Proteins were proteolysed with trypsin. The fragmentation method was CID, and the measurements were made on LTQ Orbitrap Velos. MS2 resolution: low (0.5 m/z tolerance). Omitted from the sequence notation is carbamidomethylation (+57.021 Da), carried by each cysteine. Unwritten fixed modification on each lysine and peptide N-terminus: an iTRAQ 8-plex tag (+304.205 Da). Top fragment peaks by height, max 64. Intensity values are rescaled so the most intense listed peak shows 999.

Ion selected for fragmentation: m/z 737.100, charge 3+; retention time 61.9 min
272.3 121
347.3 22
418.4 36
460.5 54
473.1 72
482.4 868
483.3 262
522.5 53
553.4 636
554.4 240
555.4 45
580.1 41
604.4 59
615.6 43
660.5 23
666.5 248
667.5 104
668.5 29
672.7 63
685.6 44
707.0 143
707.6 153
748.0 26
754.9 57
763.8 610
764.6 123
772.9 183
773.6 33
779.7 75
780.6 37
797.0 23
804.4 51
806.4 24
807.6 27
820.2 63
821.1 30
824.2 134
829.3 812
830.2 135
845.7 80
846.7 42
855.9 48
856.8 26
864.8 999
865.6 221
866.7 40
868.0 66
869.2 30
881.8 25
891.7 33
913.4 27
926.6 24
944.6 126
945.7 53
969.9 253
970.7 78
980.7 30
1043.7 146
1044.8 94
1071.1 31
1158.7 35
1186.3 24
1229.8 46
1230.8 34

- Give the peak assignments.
  272.3 [y(2)] | 418.4 [b(1)] | 482.4 [y(4)] | 483.3 [y(4) iso1] | 553.4 [y(5)] | 554.4 [y(5) iso1] | 604.4 [b(3)] | 615.6 [b(9)(2+)] | 666.5 [y(6)] | 667.5 [y(6) iso1] | 707.0 [b(11)-18(2+)] | 763.8 [b(12)-18(2+)] | 772.9 [b(12)(2+)] | 779.7 [y(7)] | 780.6 [y(7) iso1] | 829.3 [b(13)(2+)] | 845.7 [b(5)] | 846.7 [b(5) iso1] | 864.8 [b(14)(2+)] | 926.6 [b(6)-18] | 944.6 [b(6)] | 945.7 [b(6) iso1] | 969.9 [b(16)(2+)] | 980.7 [y(9)] | 1043.7 [b(7)] | 1044.8 [b(7) iso1] | 1158.7 [b(8)] | 1229.8 [b(9)] | 1230.8 [b(9) iso1]

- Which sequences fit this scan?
  LGEIQVVDANSLLAPLPR
How sure: 0.99